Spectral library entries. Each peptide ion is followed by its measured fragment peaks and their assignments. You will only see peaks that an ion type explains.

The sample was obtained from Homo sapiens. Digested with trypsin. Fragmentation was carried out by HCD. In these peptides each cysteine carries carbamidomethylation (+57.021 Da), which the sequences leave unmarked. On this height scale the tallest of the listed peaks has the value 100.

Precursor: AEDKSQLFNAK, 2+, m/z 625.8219
120.0807 [8] [imm. F]
129.1022 [60] [y1-H2O]
130.0861 [9] [y1-NH3]
147.1128 [26] [y1]
173.0920 [35] [a2]
201.0868 [35] [b2]
218.1496 [27] [y2]
315.1658 [11] [y3-NH3]
316.1129 [12] [b3]
332.1924 [29] [y3]
444.2094 [10] [b4]
468.2695 [23] [y8++]
479.2604 [37] [y4]
517.2708 [9] [y9-NH3++]
525.7816 [67] [y9++]
581.2977 [14] [y10-H2O++]
590.3035 [11] [y10++]
592.3455 [25] [y5]
616.8138 [13] [precursor-H2O++]
617.3156 [20] [precursor-NH3++]
659.2996 [10] [b6]
720.4008 [20] [y6]
772.3824 [16] [b7]
790.4155 [11] [y7-NH3]
807.4344 [100] [y7]
919.4456 [11] [b8]
935.5253 [13] [y8]
1033.5002 [13] [b9]
1050.5537 [33] [y9]
Estimated probability: 99%

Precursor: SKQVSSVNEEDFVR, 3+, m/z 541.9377
101.0712 [22] [imm. Q]
102.0556 [31] [imm. E]
120.0810 [77] [imm. F]
158.0923 [8] [y1-NH3]
175.1192 [100] [y1]
198.1246 [6] [b2-H2O]
216.0980 [9] [int. NE-CO]
216.1340 [26] [b2]
226.0820 [18] [int. NE-H2O]
228.1326 [8] [int. QV]
235.1067 [16] [int. DF-CO]
244.0923 [18] [int. NE]
257.1608 [29] [y2-NH3]
263.1028 [8] [int. DF]
274.1878 [23] [y2]
297.1561 [6] [int. QVS-H2O]
315.1678 [6] [int. QVS]
344.1930 [20] [b3]
421.2558 [80] [y3]
443.2613 [20] [b4]
519.2534 [7] [y4-NH3]
530.2902 [7] [b5]
536.2830 [96] [y4]
599.3126 [8] [b6-H2O]
617.3230 [19] [b6]
647.3105 [19] [y5-H2O]
665.3258 [53] [y5]
776.3501 [9] [y6-H2O]
794.3685 [46] [y6]
891.3820 [24] [y7-NH3]
908.4113 [45] [y7]
Estimated probability: 99%